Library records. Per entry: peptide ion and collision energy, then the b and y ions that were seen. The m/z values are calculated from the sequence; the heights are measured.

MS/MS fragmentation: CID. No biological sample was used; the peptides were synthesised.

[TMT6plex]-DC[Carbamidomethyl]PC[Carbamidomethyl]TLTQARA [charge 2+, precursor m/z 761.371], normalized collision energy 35
273.653: 10 y(5)++;
317.193: 3 y(3);
345.197: 61 b(1);
445.252: 6 y(4);
505.228: 52 b(2);
546.299: 16 y(5);
589.276: 3 y(10)++;
602.281: 3 b(3);
659.383: 13 y(6);
716.847: 52 b(10)++;
863.359: 32 b(5);
920.462: 6 y(8);
976.443: 42 b(6);
1017.515: 100 y(9);
1077.491: 23 b(7);
1177.545: 90 y(10);
1205.549: 13 b(8);
1276.586: 10 b(9)

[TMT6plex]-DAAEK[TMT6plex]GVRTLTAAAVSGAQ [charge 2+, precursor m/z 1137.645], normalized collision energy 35
345.197: 4 b(1);
416.234: 2 b(2);
461.235: 1 y(5);
487.271: 2 b(3);
532.273: 1 y(6);
616.314: 7 b(4);
693.909: 2 b(9)++;
750.451: 4 b(10)++;
800.975: 8 b(11)++;
829.991: 14 y(15)++;
836.493: 14 b(12)++;
872.012: 45 b(13)++;
888.479: 1 y(10);
894.512: 4 y(16)++;
907.530: 73 b(14)++;
930.031: 3 y(17)++;
957.065: 57 b(15)++;
965.550: 100 y(18)++;
973.572: 9 b(5);
1000.581: 29 b(16)++;
1029.091: 48 b(17)++;
1030.593: 8 b(6);
1064.610: 86 b(18)++;
1145.627: 4 y(12);
1244.696: 3 y(13);
1285.763: 4 b(8);
1301.717: 11 y(14);
1386.811: 2 b(9);
1499.895: 5 b(10);
1600.942: 3 b(11);
1658.975: 8 y(15);
1671.979: 5 b(12);
1743.016: 5 b(13);
1788.018: 2 y(16);
1814.054: 4 b(14);
1859.055: 1 y(17);
1913.122: 4 b(15);
1930.092: 6 y(18)

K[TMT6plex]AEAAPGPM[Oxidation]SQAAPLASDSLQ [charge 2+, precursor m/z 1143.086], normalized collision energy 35
429.302: 8 b(2);
549.251: 4 y(5);
558.345: 16 b(3);
620.289: 6 y(6);
629.382: 20 b(4);
657.340: 3 b(11)++;
692.858: 3 b(12)++;
700.419: 100 b(5);
728.377: 7 b(13)++;
733.373: 2 y(7);
797.472: 3 b(6);
830.425: 76 y(8);
833.445: 10 b(15)++;
854.493: 11 b(7);
868.964: 15 b(16)++;
901.463: 28 y(9);
912.480: 8 b(17)++;
951.546: 2 b(8);
969.993: 10 b(18)++;
972.500: 9 y(10);
1013.509: 17 b(19)++;
1070.051: 65 b(20)++;
1098.582: 9 b(9);
1100.558: 6 y(11);
1185.614: 4 b(10);
1187.590: 3 y(12);
1313.672: 17 b(11);
1384.709: 32 b(12);
1431.678: 8 y(14);
1455.746: 98 b(13);
1488.700: 3 y(15);
1585.753: 65 y(16);
1656.790: 8 y(17);
1665.883: 13 b(15);
1727.827: 2 y(18);
1736.920: 5 b(16);
1856.870: 2 y(19)

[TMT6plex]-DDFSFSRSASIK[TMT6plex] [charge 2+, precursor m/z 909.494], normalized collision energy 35
345.197: 5 b(1);
376.276: 12 y(1);
460.224: 12 b(2);
489.360: 4 y(2);
576.392: 5 y(3);
606.351: 3 y(9)++;
607.292: 3 b(3);
647.429: 3 y(4);
665.317: 2 b(10)++;
679.885: 72 y(10)++;
694.325: 2 b(4);
721.859: 3 b(11)++;
734.461: 6 y(5);
737.399: 100 y(11)++;
841.393: 1 b(5);
890.562: 1 y(6);
928.425: 1 b(6);
977.594: 1 y(7);
1084.526: 4 b(7);
1124.662: 3 y(8);
1171.558: 1 b(8);
1211.695: 2 y(9);
1242.595: 2 b(9);
1329.627: 3 b(10);
1358.763: 14 y(10);
1442.711: 7 b(11);
1473.790: 5 y(11)

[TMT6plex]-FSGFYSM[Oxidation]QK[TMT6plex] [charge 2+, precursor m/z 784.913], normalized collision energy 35
369.704: 3 y(4)++;
376.276: 100 y(1);
377.239: 69 b(1);
451.236: 2 y(5)++;
464.271: 31 b(2);
504.334: 15 y(2);
521.292: 20 b(3);
524.770: 13 y(6)++;
553.281: 2 y(7)++;
596.797: 30 y(8)++;
651.370: 70 y(3);
668.361: 39 b(4);
738.402: 31 y(4);
831.424: 35 b(5);
901.465: 22 y(5);
918.456: 19 b(6);
1048.533: 12 y(6);
1065.491: 10 b(7);
1105.555: 22 y(7);
1192.587: 62 y(8);
1193.550: 64 b(8)

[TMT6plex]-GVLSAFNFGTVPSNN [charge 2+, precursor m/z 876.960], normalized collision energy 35
334.136: 1 y(3);
431.188: 74 y(4);
499.344: 1 b(3);
530.257: 4 y(5);
657.413: 1 b(5);
688.326: 4 y(7);
804.482: 3 b(6);
835.394: 3 y(8);
918.525: 4 b(7);
949.437: 3 y(9);
1065.593: 6 b(8);
1223.662: 5 b(10);
1322.731: 100 b(11)

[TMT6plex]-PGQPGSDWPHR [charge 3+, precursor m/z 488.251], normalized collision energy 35
156.593: 2 y(2)++;
175.119: 7 y(1);
205.119: 7 y(3)++;
298.159: 25 y(4)++;
312.178: 6 y(2);
355.672: 4 y(5)++;
384.244: 8 b(2);
399.188: 7 y(6)++;
409.231: 69 y(3);
476.225: 94 y(8)++;
512.303: 100 b(3);
568.765: 3 y(10)++;
595.310: 18 y(4);
644.817: 19 b(10)++;
666.377: 6 b(5);
710.337: 15 y(5);
753.409: 5 b(6);
797.369: 11 y(6);
854.390: 5 y(7);
868.436: 32 b(7);
951.443: 7 y(8);
1054.516: 4 b(8)